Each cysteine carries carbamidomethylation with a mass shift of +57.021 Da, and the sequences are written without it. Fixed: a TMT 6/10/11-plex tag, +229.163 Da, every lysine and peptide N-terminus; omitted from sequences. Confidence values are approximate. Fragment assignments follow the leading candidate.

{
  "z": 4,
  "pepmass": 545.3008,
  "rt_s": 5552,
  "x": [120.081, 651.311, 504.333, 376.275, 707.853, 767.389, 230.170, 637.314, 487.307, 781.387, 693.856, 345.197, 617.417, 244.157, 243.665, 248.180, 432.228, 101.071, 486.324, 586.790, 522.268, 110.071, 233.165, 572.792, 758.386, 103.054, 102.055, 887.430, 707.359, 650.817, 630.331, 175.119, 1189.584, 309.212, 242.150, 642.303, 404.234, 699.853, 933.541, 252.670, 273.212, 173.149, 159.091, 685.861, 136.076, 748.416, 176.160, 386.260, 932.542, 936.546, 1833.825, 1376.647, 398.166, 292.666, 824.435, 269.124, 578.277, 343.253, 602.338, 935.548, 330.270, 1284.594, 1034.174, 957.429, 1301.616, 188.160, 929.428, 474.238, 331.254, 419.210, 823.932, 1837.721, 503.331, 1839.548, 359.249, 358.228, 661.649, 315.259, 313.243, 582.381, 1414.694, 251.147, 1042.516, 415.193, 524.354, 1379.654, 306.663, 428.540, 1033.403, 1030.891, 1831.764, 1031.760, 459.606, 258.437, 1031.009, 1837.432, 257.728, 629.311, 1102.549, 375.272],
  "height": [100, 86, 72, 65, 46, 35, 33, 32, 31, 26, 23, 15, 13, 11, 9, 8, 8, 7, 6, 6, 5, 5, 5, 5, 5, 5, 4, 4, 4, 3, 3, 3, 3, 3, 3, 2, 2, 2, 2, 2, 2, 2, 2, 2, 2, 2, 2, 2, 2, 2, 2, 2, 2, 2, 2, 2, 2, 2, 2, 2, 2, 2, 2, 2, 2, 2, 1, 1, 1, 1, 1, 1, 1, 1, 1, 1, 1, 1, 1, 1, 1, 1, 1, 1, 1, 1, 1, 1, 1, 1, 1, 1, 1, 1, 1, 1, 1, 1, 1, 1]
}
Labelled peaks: immonium Q (101.071) | immonium E (102.055) | immonium F (120.081) | intact tag (230.170) | internal IQ (242.150) | y2-NH3++ (244.157) | y2++ (252.670) | y3++ (309.212) | b1 (345.197) | y1-NH3 (359.249) | y1 (376.275) | a2 (404.234) | internal ERE (415.193) | b2 (432.228) | y2-H2O (486.324) | y2-NH3 (487.307) | y2 (504.333) | b7++ (522.268) | b8-NH3++ (578.277) | b8++ (586.790) | y3 (617.417) | b4 (630.331) | b9-H2O++ (642.303) | b9++ (651.311) | b10++ (707.853) | b5 (758.386) | b11++ (781.387) | b6 (887.430) | b9-NH3 (1284.594) | b9 (1301.616) | b10 (1414.694)
ID: DSPTQEREELFIQK (prob. 0.99)
Monoisotopic mass: 2177.1734 Da; Precursor error: +0.3 ppm; Backbone bonds with an ion: 12 of 13; Protein: Serine/threonine-protein phosphatase 2A 56 kDa regulatory subunit (Ppp2r5d, Q7TNL5); Taxon: Mus musculus; Observed mass: 2177.174 Da

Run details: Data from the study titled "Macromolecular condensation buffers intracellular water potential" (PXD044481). The material is from Mus musculus. Protease: trypsin. The fragmentation method was HCD, and the measurements were made on Q Exactive.